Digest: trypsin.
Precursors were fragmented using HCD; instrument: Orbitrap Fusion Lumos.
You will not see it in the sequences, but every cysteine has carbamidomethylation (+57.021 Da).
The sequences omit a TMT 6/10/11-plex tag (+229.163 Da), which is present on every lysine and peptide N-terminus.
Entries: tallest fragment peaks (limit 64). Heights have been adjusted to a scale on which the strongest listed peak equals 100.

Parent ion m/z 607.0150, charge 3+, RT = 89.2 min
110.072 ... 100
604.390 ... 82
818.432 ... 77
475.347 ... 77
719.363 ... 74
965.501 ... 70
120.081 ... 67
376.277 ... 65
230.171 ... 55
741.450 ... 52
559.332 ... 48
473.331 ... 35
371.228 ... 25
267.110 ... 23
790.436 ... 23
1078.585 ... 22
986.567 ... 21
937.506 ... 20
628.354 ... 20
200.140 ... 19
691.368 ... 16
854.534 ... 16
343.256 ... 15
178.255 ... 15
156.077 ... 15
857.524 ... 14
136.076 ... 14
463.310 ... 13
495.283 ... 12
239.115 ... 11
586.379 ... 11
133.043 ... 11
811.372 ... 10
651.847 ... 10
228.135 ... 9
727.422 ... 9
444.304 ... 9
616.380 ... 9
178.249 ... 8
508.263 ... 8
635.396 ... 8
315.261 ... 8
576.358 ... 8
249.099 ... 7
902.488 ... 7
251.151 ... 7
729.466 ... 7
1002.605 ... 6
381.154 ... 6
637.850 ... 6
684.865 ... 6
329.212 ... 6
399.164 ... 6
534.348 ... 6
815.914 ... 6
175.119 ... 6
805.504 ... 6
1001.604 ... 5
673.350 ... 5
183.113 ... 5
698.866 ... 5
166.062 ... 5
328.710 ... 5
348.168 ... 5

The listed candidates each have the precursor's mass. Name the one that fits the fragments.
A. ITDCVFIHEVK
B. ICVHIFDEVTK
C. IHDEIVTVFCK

(A)

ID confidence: 99%
Matched peaks:
immonium H: 110.072
y3: 604.390
b5: 818.432
y2: 475.347
b4: 719.363
b6: 965.501
immonium F: 120.081
y1: 376.277
tag ion: 230.171
y4: 741.450
b3: 559.332
y4 2+: 371.228
internal-HE: 267.110
a5: 790.436
b7: 1078.585
a6: 937.506
a4: 691.368
y5: 854.534
b1: 343.256
internal-HE-CO: 239.115
y3-H2O: 586.379
immonium C(cam): 133.043
b2: 444.304
a1: 315.261
internal-HE-H2O: 249.099
internal-IH: 251.151
y6 isotope: 1002.605
y6: 1001.604